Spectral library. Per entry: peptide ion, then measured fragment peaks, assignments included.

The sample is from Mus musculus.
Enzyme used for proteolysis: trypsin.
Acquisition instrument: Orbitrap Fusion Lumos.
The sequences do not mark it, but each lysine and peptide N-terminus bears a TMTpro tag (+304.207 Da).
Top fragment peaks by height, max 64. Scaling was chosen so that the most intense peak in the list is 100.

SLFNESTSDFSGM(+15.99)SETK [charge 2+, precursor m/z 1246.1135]
[
138.06;7,
172.57;4,
178.30;11,
179.17;5,
230.17;39,
232.18;5,
233.18;25,
305.21;34 (cleaved tag),
364.25;7 (a1),
374.24;7,
388.29;12,
392.25;74 (b1),
451.32;72 (y1),
477.34;17 (a2),
487.32;13 (b2-H2O),
505.33;53 (b2),
543.27;4,
547.51;5,
552.37;50 (y2),
624.40;19 (a3),
652.40;51 (b3),
663.40;7 (y3-H2O),
681.41;22 (y3),
738.45;8 (a4),
766.44;35 (b4),
776.41;10,
851.48;16 (y5-CH4SO),
867.49;12 (a5),
895.48;38 (b5),
908.50;21 (y6-CH4SO),
954.51;5,
964.50;7 (b6-H2O),
972.50;8 (y6),
982.52;22 (b6),
995.53;23 (y7-CH4SO),
1055.57;8 (a7),
1059.52;8 (y7),
1065.55;6 (b7-H2O),
1083.56;10 (b7),
1142.60;31 (a8),
1152.59;6 (b8-H2O),
1170.59;10 (b8),
1192.60;7,
1197.09;8,
1214.11;6 (precursor-CH4SO^2),
1257.63;9 (a9),
1268.60;6 (b9-NH3),
1285.62;25 (b9),
1302.79;5,
1344.66;7 (y10-CH4SO),
1405.70;7,
1409.66;6,
1432.69;9 (b10),
1446.72;6,
1492.73;5,
1519.72;6 (b11),
1520.73;14,
1532.72;7,
1533.75;14,
1577.74;9,
1596.75;6 (y12),
1661.78;7 (y13-CH4SO),
2410.20;19,
2428.22;100
]
Est. probability: 99%

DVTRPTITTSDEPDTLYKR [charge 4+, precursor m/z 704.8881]
[
136.08;5 (imm Y),
175.12;35 (y1),
181.10;5,
213.09;5 (internal-PD),
230.17;38,
233.18;14,
305.21;25 (cleaved tag),
314.13;5 (internal-PDT),
376.25;7,
388.29;12,
420.24;26 (b1),
451.32;90,
476.32;13,
519.31;11 (b2),
564.40;11,
590.39;10 (y2-NH3),
605.38;46,
620.35;6 (b3),
637.38;8,
687.41;6,
687.47;27,
753.46;18 (y3-NH3),
759.43;21 (b4-NH3),
776.46;24 (b4),
823.48;5,
824.48;12,
885.80;11,
939.52;5 (precursor^3),
957.53;8 (b6-NH3),
984.61;100 (y5),
1021.04;7 (y15^2),
1024.54;6,
1072.56;7,
1087.63;5 (b7),
1165.60;9,
1179.67;6 (y7-NH3),
1196.70;53 (y7),
1307.73;6 (y8-H2O),
1325.74;33 (y8),
1331.66;11,
1386.76;7,
1390.84;31,
1491.80;61 (b11),
1527.79;6 (y10),
1592.84;10 (a12),
1620.84;33 (b12),
1629.85;11,
1672.79;6,
1675.80;7,
1729.89;12 (y12),
1832.92;35 (b14),
1842.97;5 (y13),
1933.97;6 (b15),
2042.08;16,
2112.65;94,
2237.15;6,
2398.29;27,
2495.26;12,
2524.26;5,
2588.36;12,
2613.38;8,
2639.37;12,
2656.39;65,
2773.50;17
]
Est. probability: 99%

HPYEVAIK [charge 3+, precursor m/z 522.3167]
[
110.07;1 (imm H),
136.08;3 (imm Y),
157.13;2,
171.11;1 (internal-VA),
201.12;1,
230.17;5,
233.13;23 (internal-PY-CO),
233.18;2,
248.19;2,
261.12;12 (internal-PY),
293.11;3 (internal-YE),
305.21;8 (cleaved tag),
337.20;2,
362.17;2,
388.29;2,
390.17;19 (internal-PYE),
398.28;1,
414.28;27 (a1),
415.72;2,
441.27;3,
442.27;100 (b1),
442.75;1,
450.32;2,
451.32;51 (y1),
461.24;1,
489.23;4 (internal-PYEV),
539.33;11 (b2),
560.27;2 (internal-PYEVA),
563.40;1,
564.40;30 (y2),
634.44;1,
635.44;34 (y3),
674.39;60 (a3),
702.39;19 (b3),
734.51;11 (y4),
803.44;12 (a4),
831.43;64 (b4),
845.54;2 (y5-H2O),
863.55;7 (y5),
902.50;6 (a5),
930.50;15 (b5),
1001.54;6 (b6),
1026.61;1 (y6),
1123.67;1 (y7)
]
Est. probability: 99%